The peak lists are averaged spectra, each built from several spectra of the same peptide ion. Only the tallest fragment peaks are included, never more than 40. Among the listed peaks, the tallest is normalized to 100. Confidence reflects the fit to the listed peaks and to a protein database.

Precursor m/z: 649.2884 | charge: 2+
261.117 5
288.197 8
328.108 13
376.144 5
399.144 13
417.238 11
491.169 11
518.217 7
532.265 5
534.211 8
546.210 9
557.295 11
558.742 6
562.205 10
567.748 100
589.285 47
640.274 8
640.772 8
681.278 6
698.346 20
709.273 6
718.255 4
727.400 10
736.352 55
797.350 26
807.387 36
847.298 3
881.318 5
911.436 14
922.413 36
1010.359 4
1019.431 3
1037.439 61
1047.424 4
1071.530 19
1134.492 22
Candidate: YPDDAFGDELR, 99%
Bond coverage: 9 of 10 | Residues the ladder does not order: L10-R11
Fragment assignments: 261.117 b2, 288.197 y2, 328.108 int(PDD), 376.144 b3, 399.144 int(PDDA), 417.238 y3, 491.169 b4, 532.265 y4, 534.211 a5, 546.210 int(PDDAF), 558.742 y10-18^2+, 562.205 b5, 567.748 y10^2+, 589.285 y5, 640.274 p-18^2+, 640.772 p-18^2+ 13C, 681.278 a6, 709.273 b6, 736.352 y6, 807.387 y7, 881.318 b8, 922.413 y8, 1010.359 b9, 1019.431 y9-18, 1037.439 y9, 1134.492 y10

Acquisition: Taxon: Zea mays. The fragmentation method was CID.